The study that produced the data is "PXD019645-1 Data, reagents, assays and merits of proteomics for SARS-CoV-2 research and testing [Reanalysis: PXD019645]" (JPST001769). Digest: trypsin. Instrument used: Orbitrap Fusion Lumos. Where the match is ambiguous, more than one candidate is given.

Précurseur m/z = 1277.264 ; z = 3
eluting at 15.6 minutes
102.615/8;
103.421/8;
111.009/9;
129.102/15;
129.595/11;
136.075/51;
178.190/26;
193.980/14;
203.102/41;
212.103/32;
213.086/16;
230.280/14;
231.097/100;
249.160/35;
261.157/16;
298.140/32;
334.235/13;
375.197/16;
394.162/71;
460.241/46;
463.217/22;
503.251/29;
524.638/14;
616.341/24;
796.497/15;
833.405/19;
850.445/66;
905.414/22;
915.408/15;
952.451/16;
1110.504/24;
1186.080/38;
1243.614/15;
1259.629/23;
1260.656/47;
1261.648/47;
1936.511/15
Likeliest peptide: TEYIADYLM[Oxidation]QESPPHVENYC[Carbamidomethyl]LPEAISFIQNNK, probability 0.90
Formula: C170H253N41O56S2
Calculated mass: 3828.7651 Da
Matched intensity: 57%
Backbone bonds with an ion: 8 of 31
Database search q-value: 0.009
Neutral mass: 3828.770 Da
Order taken from the database: T1-E2, I4-L21, P22-I25, S26-F27, N31-K32
Fragment matches: y2 = 261.157, y3 = 375.197, y4 = 503.251, y5 = 616.341, y7 = 850.445, y11 = 1260.656, b2 = 231.097, b3 = 394.162, y1-H2O = 129.102, y7-NH3 = 833.405, y11-NH3 = 1243.614, b2-H2O = 213.086, a2 = 203.102, internal PEA = 298.140, internal YIAD = 463.217, imm. Y = 136.075